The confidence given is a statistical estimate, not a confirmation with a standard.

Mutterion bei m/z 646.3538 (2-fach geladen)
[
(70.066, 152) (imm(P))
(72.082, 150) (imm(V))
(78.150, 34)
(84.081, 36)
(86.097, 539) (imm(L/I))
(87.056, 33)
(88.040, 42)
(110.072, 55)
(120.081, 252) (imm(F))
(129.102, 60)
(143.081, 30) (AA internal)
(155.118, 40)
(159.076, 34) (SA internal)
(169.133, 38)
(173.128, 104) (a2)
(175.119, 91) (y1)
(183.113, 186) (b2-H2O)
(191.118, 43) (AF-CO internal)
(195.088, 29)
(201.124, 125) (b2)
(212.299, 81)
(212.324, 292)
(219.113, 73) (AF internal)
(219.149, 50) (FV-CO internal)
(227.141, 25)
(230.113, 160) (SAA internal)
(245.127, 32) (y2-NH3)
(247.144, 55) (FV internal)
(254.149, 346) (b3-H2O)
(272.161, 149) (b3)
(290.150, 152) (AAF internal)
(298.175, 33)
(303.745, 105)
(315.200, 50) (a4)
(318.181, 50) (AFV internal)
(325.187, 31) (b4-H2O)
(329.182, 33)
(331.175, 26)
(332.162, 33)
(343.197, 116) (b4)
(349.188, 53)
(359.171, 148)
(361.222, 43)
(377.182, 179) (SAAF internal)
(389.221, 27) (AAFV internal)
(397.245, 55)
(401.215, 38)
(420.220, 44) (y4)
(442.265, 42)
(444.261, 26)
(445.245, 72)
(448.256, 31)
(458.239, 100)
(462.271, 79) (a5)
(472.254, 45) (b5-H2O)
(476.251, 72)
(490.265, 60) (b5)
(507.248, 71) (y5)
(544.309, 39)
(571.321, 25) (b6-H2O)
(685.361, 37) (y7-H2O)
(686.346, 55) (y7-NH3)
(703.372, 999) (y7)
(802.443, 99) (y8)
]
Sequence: LSAAFVPVSSASR, probability 99%
Modifications: none; Molecular formula: C57H94N16O18; Intensity explained: 73%; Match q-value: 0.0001; Species: Fructobacillus tropaeoli

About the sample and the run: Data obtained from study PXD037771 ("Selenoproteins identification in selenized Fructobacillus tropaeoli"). Species sampled: Fructobacillus tropaeoli. Digestion of the proteins employed trypsin. Which instrument and fragmentation? Q Exactive HF and HCD.